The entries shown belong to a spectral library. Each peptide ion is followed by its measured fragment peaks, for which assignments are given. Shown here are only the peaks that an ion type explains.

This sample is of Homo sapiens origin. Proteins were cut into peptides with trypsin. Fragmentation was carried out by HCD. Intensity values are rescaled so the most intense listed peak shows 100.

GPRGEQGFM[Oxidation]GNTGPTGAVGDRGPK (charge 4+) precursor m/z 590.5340
[101.070,11] (Q immonium)
[120.081,87] (F immonium)
[129.102,18] (y1-H2O)
[130.086,17] (y1-NH3)
[147.113,27] (y1)
[171.113,14] (internal-AV)
[341.666,20] (b7++)
[364.708,13] (y7++)
[415.201,15] (b8++)
[428.738,14] (y9++)
[457.291,12] (y4)
[488.720,13] (b9++)
[497.249,17] (b5)
[527.787,46] (y11++)
[556.295,77] (y12++)
[574.537,19] (parent-CH4SO++++)
[574.784,20] (parent-CH4SO++++ M+1)
[606.819,60] (y13++)
[625.301,35] (b6)
[629.336,61] (y6)
[663.841,31] (y14++)
[682.329,74] (b7)
[683.841,39] (y15-NH3++)
[692.351,100] (y15++)
[728.403,25] (y7)
[733.873,16] (y16-CH4SO++)
[757.366,17] (y16-NH3++)
[765.871,53] (y16++)
[829.392,66] (b8)
[856.461,35] (y9)
[957.512,19] (y10)
[1054.573,17] (y11)
[1111.582,16] (y12)
Posterior probability: 0.99

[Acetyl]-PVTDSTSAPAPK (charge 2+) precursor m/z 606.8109
[112.075,100] (a1)
[129.102,21] (y1-H2O)
[130.085,11] (y1-NH3)
[147.112,21] (y1)
[201.122,4] (internal-VT)
[211.144,61] (a2)
[239.138,28] (b2)
[244.165,40] (y2)
[412.254,31] (y4)
[455.208,9] (b4)
[625.283,9] (b6-H2O)
[758.403,14] (y8)
[873.417,41] (y9)
[974.477,92] (y10)
[1073.540,39] (y11)
Posterior probability: 0.99

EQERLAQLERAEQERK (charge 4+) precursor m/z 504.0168
[101.071,13] (Q immonium)
[102.055,31] (a1)
[147.113,12] (y1)
[240.099,25] (b2-H2O)
[263.124,30] (b4-H2O++)
[458.755,11] (y7++)
[499.518,20] (parent-H2O++++)
[499.769,18] (parent-NH3++++)
[523.274,45] (y8++)
[525.240,67] (b4-H2O)
[571.305,15] (y9-NH3++)
[579.812,100] (y9++)
[585.985,79] (y14+++)
[628.671,31] (y15+++)
[629.004,49] (y15+++ M+1)
[634.837,11] (y10-H2O++)
[635.327,51] (y10-NH3++)
[638.325,29] (b5-H2O)
[643.844,82] (y10++)
[670.848,12] (y11-NH3++)
[671.340,7] (y5-H2O)
[679.370,24] (y11++)
[679.870,24] (y11++ M+1)
[709.359,29] (b6-H2O)
[727.386,13] (b6)
[837.431,8] (b7-H2O)
Posterior probability: 0.99

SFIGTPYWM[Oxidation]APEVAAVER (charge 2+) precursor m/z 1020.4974
[120.081,16] (F immonium)
[136.076,17] (Y immonium)
[171.112,6] (internal-IG)
[175.119,32] (y1)
[207.113,15] (a2)
[233.129,6] (internal-PY-CO)
[235.108,33] (b2)
[261.123,6] (internal-PY)
[261.162,5] (internal-FI)
[304.163,9] (y2)
[330.182,5] (b3-H2O)
[348.194,20] (b3)
[403.232,5] (y3)
[405.213,5] (b4)
[447.202,5] (internal-PYW)
[474.272,8] (y4)
[488.256,9] (b5-H2O)
[545.302,8] (y5)
[637.810,9] (y11++)
[665.277,6] (internal-PYWM[Oxidation]A)
[748.372,8] (b7-H2O)
[767.874,100] (y13++)
[818.398,9] (y14++)
[837.909,5] (y15-H2O++)
[838.416,7] (y15-H2O++ M+1)
[870.470,61] (y8)
[894.454,8] (y16-H2O++)
[941.508,43] (y9)
[1011.488,25] (parent-H2O++)
[1088.544,34] (y10)
[1210.618,17] (y11-CH4SO)
[1274.612,23] (y11)
[1470.738,24] (y13-CH4SO)
[1534.737,56] (y13)
Posterior probability: 0.99

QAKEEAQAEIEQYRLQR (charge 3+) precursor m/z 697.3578
[101.071,18] (a1)
[102.055,11] (E immonium)
[112.087,9] (R-NH3 immonium)
[136.076,20] (Y immonium)
[158.092,8] (y1-NH3)
[172.108,27] (a2)
[175.119,61] (y1)
[182.092,71] (b2-H2O)
[183.076,16] (b2-NH3)
[200.103,22] (b2)
[200.139,13] (internal-AK)
[201.087,9] (internal-EA)
[303.176,11] (y2)
[310.186,12] (b3-H2O)
[311.135,10] (internal-EAQ-H2O)
[329.145,9] (internal-EAQ)
[416.262,9] (y3)
[432.246,25] (y6++)
[440.216,22] (b4-NH3)
[553.308,34] (y8++)
[617.837,14] (y9++)
[653.350,35] (y10++)
[691.354,45] (parent-H2O+++)
[691.687,66] (parent-NH3+++)
[708.369,11] (y11-H2O++)
[708.865,12] (y11-NH3++)
[717.378,30] (y11++)
[718.398,14] (y5-NH3)
[752.895,95] (y12++)
[808.414,14] (y13-H2O++)
[808.905,11] (y13-NH3++)
[817.417,100] (y13++)
[846.459,19] (y6-NH3)
[872.935,31] (y14-H2O++)
[881.938,95] (y14++)
[937.463,9] (y15-NH3++)
[945.989,50] (y15++)
[958.469,8] (b16++)
[975.497,27] (y7-NH3)
[1088.589,14] (y8-NH3)
[1217.616,13] (y9-NH3)
[1288.650,13] (y10-NH3)
Posterior probability: 0.99

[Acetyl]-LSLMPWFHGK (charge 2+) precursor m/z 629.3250
[110.071,9] (H immonium)
[120.081,44] (F immonium)
[128.107,29] (a1)
[129.102,33] (y1-H2O)
[130.086,9] (y1-NH3)
[147.113,13] (y1)
[159.091,16] (W immonium)
[173.128,9] (internal-SL-CO)
[201.123,13] (internal-SL)
[204.133,4] (y2)
[215.139,28] (a2)
[225.123,39] (b2-H2O)
[243.134,23] (b2)
[338.208,50] (b3-H2O)
[341.192,18] (y3)
[356.217,18] (b3)
[386.201,10] (y6++)
[451.721,3] (y7++)
[488.260,10] (y4)
[568.264,5] (internal-PWFH)
[674.334,4] (y5)
[771.394,100] (y6)
[902.436,22] (y7)
[1015.516,23] (y8)
[1102.551,11] (y9)
Posterior probability: 0.99